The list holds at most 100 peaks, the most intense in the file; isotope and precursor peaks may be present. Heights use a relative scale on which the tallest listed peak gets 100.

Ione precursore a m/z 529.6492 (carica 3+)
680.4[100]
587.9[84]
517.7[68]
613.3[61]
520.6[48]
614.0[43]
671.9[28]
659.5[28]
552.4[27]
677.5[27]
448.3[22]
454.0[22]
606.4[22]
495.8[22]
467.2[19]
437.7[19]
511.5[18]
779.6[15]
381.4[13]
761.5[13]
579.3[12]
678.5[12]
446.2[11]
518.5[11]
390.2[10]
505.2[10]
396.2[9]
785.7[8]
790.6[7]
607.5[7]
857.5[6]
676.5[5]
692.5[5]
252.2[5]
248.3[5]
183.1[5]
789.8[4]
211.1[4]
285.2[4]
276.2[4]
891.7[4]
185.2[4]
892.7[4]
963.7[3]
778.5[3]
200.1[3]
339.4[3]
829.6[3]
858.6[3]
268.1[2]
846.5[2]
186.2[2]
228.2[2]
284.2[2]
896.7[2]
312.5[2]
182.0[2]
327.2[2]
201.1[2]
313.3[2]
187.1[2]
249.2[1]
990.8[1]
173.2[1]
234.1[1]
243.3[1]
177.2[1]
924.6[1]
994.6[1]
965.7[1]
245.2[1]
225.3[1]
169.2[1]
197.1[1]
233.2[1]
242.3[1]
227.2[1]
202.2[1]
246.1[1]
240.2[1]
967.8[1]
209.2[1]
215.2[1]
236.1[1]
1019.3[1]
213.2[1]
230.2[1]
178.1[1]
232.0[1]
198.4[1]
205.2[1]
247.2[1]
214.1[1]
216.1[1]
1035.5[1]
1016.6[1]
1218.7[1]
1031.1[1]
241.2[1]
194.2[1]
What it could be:
#1 QVGQAIVTIATSR[Label:13C(6)15N(4)]PK[Label:13C(6)15N(2)], probability 99%
Molecular formula: C56[13C]12H121N15[15N]6O21
Backbone bonds with an ion: 11 of 14
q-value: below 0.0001
From protein: UPF0340 protein NWMN_2018 (NWMN_2018, A6QIV8)
Protein positions: 150-164
Observed mass: 1585.926 Da
Interpreted peaks: 680.4 y13^2 | 587.9 y11^2 | 671.9 y13-17^2 or y13-18^2 | 659.5 b13-18^2 or y6-18 | 552.4 y10^2 | 677.5 y6 | 454.0 y13^3 | 606.4 y5 | 495.8 y9^2 | 467.2 b5-17 | 678.5 y6+i | 446.2 y8^2 | 390.2 b8-18^2 | 505.2 y4 | 396.2 b4-17 or y7^2 | 790.6 y7 | 607.5 y5+i | 252.2 y2 | 211.1 b2-17 | 285.2 b3 | 891.7 y8 | 200.1 a2 | 339.4 y6^2 | 268.1 b3-17 | 228.2 b2

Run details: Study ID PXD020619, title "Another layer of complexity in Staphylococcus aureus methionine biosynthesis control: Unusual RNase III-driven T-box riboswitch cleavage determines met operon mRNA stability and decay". Origin (species): Staphylococcus aureus subsp. aureus str. Newman. Recorded for this sample: strain: Newman; material: cells; medium: chemically defined medium without methionine; treatment: methionine addition after methionine deprivation; dose: 10 mM methionine. The digesting enzyme was trypsin. Low-resolution MS/MS; allow 0.5 m/z on fragment masses.